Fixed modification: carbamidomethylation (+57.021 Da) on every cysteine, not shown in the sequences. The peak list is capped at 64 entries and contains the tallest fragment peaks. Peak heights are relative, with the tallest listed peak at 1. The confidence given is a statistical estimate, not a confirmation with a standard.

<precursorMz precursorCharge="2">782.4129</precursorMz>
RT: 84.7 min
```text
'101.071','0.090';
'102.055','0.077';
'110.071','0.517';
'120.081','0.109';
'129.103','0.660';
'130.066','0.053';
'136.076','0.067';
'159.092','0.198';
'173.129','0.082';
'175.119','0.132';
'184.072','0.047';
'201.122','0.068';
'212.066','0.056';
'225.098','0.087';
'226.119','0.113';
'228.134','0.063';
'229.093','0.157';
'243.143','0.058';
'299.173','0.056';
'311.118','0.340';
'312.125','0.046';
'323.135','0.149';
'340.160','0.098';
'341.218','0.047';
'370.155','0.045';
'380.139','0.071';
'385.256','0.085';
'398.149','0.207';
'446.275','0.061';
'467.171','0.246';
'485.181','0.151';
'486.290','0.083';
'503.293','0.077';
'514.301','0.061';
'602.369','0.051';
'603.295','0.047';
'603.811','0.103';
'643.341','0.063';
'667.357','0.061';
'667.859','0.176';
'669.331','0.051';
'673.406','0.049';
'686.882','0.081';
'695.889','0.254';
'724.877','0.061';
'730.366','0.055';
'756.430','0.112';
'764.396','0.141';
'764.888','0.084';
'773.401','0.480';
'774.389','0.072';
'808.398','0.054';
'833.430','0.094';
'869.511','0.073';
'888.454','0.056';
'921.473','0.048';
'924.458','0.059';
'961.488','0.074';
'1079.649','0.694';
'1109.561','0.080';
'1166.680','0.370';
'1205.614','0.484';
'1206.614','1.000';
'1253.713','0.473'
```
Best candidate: (ac)-MHSSPLLLEEPIR (very strong)
Elemental formula: C69H114N18O21S | Mass error: -0.9 ppm | Measured neutral mass: 1562.811 Da | Residues whose order the peaks leave open: P5-L6, P11-I12
What each peak is: y(1) (175.119) | y(3) (385.256) | y(4) (514.301) | y(5) (643.341) | y(6) (756.430) | y(7) (869.511) | y(9) (1079.649) | y(10) (1166.680) | y(11) (1253.713) | y(12)++ (695.889) | b(2) (311.118) | b(3) (398.149) | b(4) (485.181) | b(7) (808.398) | y(12)-H2O++ (686.882) | b(3)-H2O (380.139) | b(4)-H2O (467.171) | a(3) (370.155) | internal-HS (225.098) | imm(E) (102.055) | imm(H) (110.071)

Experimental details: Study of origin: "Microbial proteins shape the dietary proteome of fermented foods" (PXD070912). The sample: material: tempeh; extract: SDS lysate, S-Trap tryptic peptides. Protein digestion was performed with trypsin. Spectra were acquired by HCD fragmentation; the instrument was Orbitrap Exploris 480.